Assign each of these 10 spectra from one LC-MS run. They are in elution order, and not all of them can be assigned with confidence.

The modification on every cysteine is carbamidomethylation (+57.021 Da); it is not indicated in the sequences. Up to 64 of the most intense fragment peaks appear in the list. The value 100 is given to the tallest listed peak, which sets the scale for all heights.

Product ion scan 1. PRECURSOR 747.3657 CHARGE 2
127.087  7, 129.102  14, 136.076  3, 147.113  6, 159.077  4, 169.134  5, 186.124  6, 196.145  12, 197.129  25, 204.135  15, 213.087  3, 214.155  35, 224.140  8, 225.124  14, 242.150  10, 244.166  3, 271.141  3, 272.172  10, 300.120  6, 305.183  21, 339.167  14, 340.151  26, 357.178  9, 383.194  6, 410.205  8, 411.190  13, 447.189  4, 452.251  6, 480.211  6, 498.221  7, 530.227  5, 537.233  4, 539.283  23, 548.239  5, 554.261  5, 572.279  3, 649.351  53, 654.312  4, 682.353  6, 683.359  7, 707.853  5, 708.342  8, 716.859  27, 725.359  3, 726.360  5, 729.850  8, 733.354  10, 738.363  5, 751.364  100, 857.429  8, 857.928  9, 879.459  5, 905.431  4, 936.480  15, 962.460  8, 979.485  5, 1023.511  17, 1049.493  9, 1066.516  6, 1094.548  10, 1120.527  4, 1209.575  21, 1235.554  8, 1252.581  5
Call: QLDASGK(+43.01)PDSFTGK
Reliability: 90%
Modifications: carbamylation on K7
Theoretical neutral mass: 1492.7158 Da
Mass error: +0.7 ppm
Bonds covered: 11 of 13
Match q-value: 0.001
Precursor neutral mass: 1492.717 Da
Assigned peaks: 751.364 y7, 214.155 a2, 340.151 b3-NH3, 539.283 y5, 305.183 y3, 204.135 y2, 129.102 y1-H2O, 225.124 b2-NH3, 339.167 b3-H2O, 411.190 b4-NH3, 242.150 b2, 733.354 y7-H2O, 1049.493 y10-NH3, 357.178 b3, 224.140 b2-H2O, 962.460 y9-NH3, 1235.554 y12-NH3, 410.205 b4-H2O, 498.221 b5-NH3, 452.251 y4, 147.113 y1, 300.120 PDS internal, 186.124 y2-H2O, 1066.516 y10, 979.485 y9, 1252.581 y12, 738.363 prec-H2O++, 554.261 b6-H2O, 548.239 PDSFT internal, 905.431 y8-NH3, 1120.527 y11-NH3, 654.312 y6, 159.077 AS internal, 447.189 PDSF internal, 725.359 b7-H2O, 213.087 PD internal

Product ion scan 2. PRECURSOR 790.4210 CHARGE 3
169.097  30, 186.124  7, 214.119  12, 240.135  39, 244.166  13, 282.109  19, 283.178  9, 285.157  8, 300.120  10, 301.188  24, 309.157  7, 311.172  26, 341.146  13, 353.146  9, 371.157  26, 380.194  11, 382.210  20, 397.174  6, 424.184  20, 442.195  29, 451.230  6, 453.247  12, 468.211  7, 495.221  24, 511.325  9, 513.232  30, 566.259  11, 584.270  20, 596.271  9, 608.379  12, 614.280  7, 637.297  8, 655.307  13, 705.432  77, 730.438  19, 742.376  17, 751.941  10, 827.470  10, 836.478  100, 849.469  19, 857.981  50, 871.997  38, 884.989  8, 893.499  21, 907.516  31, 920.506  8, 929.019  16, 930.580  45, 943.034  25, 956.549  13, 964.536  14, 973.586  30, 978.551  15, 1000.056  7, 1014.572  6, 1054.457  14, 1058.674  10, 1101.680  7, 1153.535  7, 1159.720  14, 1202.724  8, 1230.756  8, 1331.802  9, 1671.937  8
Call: unknown
Precursor neutral mass: 2368.241 Da

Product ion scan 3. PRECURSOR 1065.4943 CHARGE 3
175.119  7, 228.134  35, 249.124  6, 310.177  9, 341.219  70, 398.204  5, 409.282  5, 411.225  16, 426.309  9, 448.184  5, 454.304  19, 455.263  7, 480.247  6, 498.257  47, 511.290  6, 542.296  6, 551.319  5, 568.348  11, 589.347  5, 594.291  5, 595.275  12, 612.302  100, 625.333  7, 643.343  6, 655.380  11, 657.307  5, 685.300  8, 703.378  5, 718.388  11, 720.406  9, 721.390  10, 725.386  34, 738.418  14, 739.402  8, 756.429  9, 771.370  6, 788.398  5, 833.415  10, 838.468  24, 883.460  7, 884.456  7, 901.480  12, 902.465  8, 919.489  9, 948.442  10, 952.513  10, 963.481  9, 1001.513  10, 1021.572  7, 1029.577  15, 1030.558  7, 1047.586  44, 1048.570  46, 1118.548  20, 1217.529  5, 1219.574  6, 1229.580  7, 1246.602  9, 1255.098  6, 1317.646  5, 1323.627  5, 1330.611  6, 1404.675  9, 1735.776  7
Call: EFEAAHAGFEQLKTDDSAQGLDDEQSAKR isolated at M+1
Reliability: 99%
Modifications: none
Theoretical neutral mass: 3192.4596 Da
Bonds covered: 15 of 28
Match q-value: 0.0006
Precursor neutral mass: 3193.461 Da (M+1 peak)
Assigned peaks: 1118.548 y10, 718.388 y6, 833.415 y7, 948.442 y8, 1404.675 y13, 1246.602 y11, 685.300 b6, 175.119 y1, 1735.776 y16, 1229.580 y11-NH3, 1219.574 y22++, 1330.611 b12, 249.124 a2, 1255.098 y23++, 771.370 b14-H2O++, 1217.529 b11, 1317.646 y12, 1323.627 y24++, 589.347 y5

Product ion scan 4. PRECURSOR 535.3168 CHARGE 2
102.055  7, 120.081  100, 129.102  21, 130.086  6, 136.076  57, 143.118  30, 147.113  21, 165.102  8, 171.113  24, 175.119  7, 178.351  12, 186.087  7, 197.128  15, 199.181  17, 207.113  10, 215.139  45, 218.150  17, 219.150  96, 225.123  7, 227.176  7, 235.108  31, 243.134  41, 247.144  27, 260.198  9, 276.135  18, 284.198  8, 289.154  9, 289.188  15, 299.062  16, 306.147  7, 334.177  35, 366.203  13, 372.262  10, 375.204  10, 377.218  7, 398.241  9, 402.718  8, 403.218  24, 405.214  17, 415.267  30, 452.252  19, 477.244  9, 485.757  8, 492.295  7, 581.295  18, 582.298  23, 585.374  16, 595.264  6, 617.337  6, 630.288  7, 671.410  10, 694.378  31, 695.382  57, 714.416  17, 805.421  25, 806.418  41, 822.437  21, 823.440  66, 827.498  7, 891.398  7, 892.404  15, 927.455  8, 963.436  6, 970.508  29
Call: ELIEGLPK(+43.01)K
Reliability: 75%
Precursor neutral mass: 1068.619 Da
Assigned peaks: 215.139 a2, 243.134 b2, 415.267 y3, 147.113 y1, 129.102 y1-H2O, 714.416 y6, 585.374 y5, 398.241 y3-NH3, 827.498 y7, 225.123 b2-H2O, 102.055 a1, 130.086 y1-NH3

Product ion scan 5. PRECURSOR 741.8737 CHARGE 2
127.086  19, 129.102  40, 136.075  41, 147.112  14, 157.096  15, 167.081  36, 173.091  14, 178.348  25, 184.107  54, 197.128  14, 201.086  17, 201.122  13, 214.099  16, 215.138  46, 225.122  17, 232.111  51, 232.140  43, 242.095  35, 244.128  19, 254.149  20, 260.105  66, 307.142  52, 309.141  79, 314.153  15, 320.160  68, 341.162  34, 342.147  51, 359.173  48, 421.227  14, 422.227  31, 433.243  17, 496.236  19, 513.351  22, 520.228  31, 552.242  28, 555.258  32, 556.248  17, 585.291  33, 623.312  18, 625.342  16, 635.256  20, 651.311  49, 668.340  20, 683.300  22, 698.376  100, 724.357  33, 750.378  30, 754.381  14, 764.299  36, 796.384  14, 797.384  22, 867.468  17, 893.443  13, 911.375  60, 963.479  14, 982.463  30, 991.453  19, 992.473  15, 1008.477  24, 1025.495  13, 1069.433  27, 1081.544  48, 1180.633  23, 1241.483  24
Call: QMVVDIEGHVNK(+43.01)A
Reliability: 40%
Precursor neutral mass: 1481.733 Da
Assigned peaks: 260.105 b2, 232.111 a2, 342.147 b3-NH3, 651.311 y6-NH3, 359.173 b3, 242.095 b2-H2O, 341.162 b3-H2O, 555.258 b5-H2O, 1008.477 y9-NH3, 797.384 y7, 668.340 y6, 991.453 b9-H2O, 496.236 b9-H2O++, 244.128 y2-NH3, 556.248 b5-NH3, 893.443 y8-NH3, 1025.495 y9

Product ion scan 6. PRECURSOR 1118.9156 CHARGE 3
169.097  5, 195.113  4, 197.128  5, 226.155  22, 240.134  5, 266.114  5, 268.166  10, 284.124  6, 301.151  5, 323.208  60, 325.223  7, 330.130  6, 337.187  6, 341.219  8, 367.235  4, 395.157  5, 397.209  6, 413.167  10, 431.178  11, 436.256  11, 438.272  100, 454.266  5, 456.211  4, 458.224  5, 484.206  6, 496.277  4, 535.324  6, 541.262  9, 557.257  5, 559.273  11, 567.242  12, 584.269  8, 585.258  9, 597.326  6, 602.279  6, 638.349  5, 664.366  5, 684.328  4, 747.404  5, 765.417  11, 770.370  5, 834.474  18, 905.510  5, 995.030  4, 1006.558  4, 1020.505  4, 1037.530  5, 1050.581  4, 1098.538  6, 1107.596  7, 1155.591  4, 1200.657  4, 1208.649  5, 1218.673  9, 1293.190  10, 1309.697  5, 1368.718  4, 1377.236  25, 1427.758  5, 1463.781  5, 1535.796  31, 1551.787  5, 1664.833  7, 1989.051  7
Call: (+43.01)-KEEATPAPAVVETPVKEPETTTTAPVAEPPKP
Reliability: 45%
Alternative assignments: K(+43.01)EEATPAPAVVETPVKEPETTTTAPVAEPPKP - 45%
Positional isomers that this scan does not fully resolve.
Precursor neutral mass: 3353.725 Da
Assigned peaks (best match): 438.272 y4, 323.208 y3-H2O, 1535.796 y15, 1377.236 y27++, 226.155 y2-H2O, 834.474 y8, 436.256 PAPAV internal, 431.178 EEAT internal, 268.166 PAV internal, 1293.190 y25++, 413.167 b3-NH3, 585.258 b5-NH3, 341.219 y3, 584.269 b5-H2O, 325.223 PVK internal, 1664.833 y16, 1107.596 y11, 1989.051 y19, 284.124 b2-NH3, 535.324 PAPAVV internal, 597.326 PAVVET internal, 397.209 PVAE internal, 484.206 b4-NH3, 602.279 b5, 337.187 PAPA internal, 330.130 EEA internal, 905.510 y9, 770.370 b7, 240.134 APA internal, 454.266 PVKE internal, 1427.758 y28++, 1208.649 y12, 1309.697 y13, 169.097 PA internal, 1037.530 b10, 197.128 PV internal, 301.151 b2, 638.349 y6, 367.235 PAVV internal, 195.113 PP internal, 496.277 PAVVE internal, 1368.718 y27-NH3++, 995.030 y19++, 1020.505 b10-NH3, 1006.558 y10

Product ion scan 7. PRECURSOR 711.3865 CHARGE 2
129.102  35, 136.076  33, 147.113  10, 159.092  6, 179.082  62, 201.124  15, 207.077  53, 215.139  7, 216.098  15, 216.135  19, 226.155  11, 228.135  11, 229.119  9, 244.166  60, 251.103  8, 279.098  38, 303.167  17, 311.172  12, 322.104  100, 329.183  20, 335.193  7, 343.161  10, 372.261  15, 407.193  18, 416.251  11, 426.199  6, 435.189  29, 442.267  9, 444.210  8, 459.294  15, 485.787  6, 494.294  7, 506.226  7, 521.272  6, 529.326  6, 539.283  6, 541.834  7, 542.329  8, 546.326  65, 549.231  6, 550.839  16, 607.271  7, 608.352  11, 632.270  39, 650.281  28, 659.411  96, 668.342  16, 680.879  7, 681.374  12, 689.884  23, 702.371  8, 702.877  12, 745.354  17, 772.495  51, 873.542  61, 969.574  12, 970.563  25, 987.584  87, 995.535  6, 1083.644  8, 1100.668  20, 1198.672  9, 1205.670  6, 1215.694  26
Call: (+43.01)-YDLNTIISSKPK
Reliability: 90%
Modifications: carbamylation on the N-terminus
Theoretical neutral mass: 1420.7562 Da
Mass error: +1.6 ppm
Bonds covered: 11 of 11
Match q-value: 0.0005
Precursor neutral mass: 1420.758 Da
Assigned peaks: 322.104 b2, 659.411 y6, 987.584 y9, 546.326 y5, 179.082 a1, 873.542 y8, 244.166 y2, 207.077 b1, 772.495 y7, 632.270 b5-H2O, 129.102 y1-H2O, 136.076 imm(Y), 435.189 b3, 650.281 b5, 1215.694 y11, 970.563 y9-NH3, 329.183 LNT internal, 1100.668 y10, 216.135 SK internal, 407.193 a3, 303.167 SSK internal, 745.354 b6-H2O, 550.839 y10++, 372.261 y3, 216.098 NT internal, 459.294 y4, 201.124 IS internal, 311.172 LNT-H2O internal, 969.574 y9-H2O, 702.877 prec-NH3++, 226.155 y2-H2O, 228.135 LN internal, 608.352 y11++, 416.251 ISSK internal, 343.161 DLN internal, 147.113 y1, 1198.672 y11-NH3, 442.267 y4-NH3, 229.119 DL internal, 542.329 y10-NH3++, 444.210 DLNT internal, 1083.644 y10-NH3, 494.294 y9++, 541.834 y10-H2O++, 215.139 TI internal, 549.231 b4, 485.787 y9-NH3++

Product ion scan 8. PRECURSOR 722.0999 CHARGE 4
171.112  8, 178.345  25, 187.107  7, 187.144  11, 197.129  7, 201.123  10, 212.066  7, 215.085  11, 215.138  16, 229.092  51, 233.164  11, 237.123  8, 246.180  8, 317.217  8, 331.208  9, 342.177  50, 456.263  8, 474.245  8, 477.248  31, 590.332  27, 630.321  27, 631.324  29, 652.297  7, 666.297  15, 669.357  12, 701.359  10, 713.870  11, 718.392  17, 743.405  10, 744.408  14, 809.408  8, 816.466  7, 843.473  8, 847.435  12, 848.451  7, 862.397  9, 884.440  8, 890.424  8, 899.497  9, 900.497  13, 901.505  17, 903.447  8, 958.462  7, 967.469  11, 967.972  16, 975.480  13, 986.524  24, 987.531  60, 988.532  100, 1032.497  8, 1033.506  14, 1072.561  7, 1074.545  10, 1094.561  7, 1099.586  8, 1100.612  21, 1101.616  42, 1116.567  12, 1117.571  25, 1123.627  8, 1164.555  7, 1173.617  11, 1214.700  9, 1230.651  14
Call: none found
Precursor neutral mass: 2884.370 Da

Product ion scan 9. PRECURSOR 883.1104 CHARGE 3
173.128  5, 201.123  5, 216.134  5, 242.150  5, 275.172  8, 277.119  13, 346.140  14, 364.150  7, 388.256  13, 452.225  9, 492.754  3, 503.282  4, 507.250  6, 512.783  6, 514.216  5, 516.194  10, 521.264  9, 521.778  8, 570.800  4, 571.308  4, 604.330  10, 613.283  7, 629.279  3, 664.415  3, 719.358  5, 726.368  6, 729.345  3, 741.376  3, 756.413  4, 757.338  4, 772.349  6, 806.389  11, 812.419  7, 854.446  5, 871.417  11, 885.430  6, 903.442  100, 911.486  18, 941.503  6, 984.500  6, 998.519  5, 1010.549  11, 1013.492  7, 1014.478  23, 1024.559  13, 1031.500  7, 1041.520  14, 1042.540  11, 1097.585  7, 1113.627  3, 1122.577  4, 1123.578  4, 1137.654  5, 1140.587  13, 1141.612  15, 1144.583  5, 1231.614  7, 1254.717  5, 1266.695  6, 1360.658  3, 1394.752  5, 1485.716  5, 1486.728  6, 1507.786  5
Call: unidentified
Precursor neutral mass: 2646.309 Da

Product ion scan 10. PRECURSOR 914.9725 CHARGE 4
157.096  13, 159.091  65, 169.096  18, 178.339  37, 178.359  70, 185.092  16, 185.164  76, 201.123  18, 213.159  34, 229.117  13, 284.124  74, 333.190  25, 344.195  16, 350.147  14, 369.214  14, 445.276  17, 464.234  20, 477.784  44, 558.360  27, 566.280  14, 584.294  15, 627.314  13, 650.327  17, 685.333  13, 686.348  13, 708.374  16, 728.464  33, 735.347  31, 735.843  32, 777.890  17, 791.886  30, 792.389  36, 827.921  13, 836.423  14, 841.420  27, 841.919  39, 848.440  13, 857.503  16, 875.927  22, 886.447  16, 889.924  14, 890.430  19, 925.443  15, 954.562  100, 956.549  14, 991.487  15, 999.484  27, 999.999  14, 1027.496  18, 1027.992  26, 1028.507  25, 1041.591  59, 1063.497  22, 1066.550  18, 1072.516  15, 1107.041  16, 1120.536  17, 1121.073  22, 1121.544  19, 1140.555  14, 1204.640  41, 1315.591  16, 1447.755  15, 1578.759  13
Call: VLPADPFVIN(+0.98)HPDEHLVSVEGWYSPEGIIQGIK
Reliability: 70%
Precursor neutral mass: 3655.861 Da
Assigned peaks: 954.562 y9, 185.164 a2, 284.124 PAD internal, 159.091 imm(W), 1041.591 y10, 477.784 y9++, 1204.640 b11, 841.919 b15++, 213.159 b2, 728.464 y7, 558.360 y5, 1121.073 y20++, 890.430 b16-NH3++ iso1, 445.276 y4, 344.195 PFV internal, 857.503 y8, 991.487 b18++, 1447.755 y13, 889.924 b16-NH3++, 350.147 N(+0.98)HP internal, 627.314 PADPFV internal

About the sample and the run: Organism(s): Arabidopsis thaliana. Label-free proteomics of Arabidopsis seedlings overexpressing AtYchF1 or AtRPS7 in their respective knockdown mutant backgrounds. Lines expressing interaction-deficient mutant forms are included to assess the functional significance of the YchF1–RPS7 interaction, with Columbia wild type as a control. The sample: material: whole seedlings; time: 11 days old. The digestion used trypsin. Instrument used: Orbitrap Fusion Lumos. Fragmentation used: HCD.